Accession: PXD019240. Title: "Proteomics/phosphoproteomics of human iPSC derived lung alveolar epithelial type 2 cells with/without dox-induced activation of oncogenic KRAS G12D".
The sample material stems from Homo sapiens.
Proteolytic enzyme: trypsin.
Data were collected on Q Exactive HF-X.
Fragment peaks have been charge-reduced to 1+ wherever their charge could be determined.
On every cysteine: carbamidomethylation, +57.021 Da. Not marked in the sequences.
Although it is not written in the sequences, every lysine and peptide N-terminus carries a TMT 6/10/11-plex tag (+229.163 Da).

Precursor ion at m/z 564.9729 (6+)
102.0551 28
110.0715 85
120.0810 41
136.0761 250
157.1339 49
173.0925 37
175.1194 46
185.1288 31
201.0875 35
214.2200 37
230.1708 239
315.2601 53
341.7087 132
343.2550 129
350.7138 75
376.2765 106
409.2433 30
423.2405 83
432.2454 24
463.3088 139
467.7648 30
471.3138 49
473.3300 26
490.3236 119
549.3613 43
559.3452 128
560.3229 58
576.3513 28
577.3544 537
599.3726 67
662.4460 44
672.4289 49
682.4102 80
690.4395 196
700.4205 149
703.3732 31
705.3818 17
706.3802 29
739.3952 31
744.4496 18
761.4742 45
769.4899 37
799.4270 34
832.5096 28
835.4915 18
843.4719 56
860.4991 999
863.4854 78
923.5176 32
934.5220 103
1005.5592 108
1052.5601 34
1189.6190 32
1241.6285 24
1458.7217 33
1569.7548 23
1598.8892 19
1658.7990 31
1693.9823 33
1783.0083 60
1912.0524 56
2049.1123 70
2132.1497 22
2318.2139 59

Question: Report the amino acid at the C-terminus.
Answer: Arginine [R].

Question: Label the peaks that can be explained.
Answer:
y1 +R 175.12
y5 860.50
y8 +HED 1241.63
y9 +K 1598.89
y11 +AI 1783.01
y12 +E 1912.05
y13 +H 2049.11
b1 +I 343.26
b2 +F 490.32
b3 +S 577.35
b4 +I 690.44
y5-17 843.47
y14-64 2132.15
y16-64 2318.21
b3-18 559.35
b4-18 672.43
a1 315.26
a3 549.36
a4 662.45
IA-28 internal 157.13
AE-28 internal 173.09
IA internal 185.13
AE internal 201.09
KHED internal 739.40
imm. E 102.06
imm. H 110.07
imm. F 120.08
tag ion 230.17

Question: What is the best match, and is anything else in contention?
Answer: IFSIIAEGEM(+15.99)HEAIKHEDPCAKR (confident)

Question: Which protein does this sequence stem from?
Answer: Importin-5 (IPO5, O00410), residues 1038 to 1060.

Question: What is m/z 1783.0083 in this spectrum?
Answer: m/z 1783.0083 represents y11, namely the last 11 residues (AIKHEDPCAKR), charge 1+.

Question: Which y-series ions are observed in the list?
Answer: y1, y5, y8, y9, y11, y12 and y13.

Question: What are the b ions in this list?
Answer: b1, b2, b3 and b4.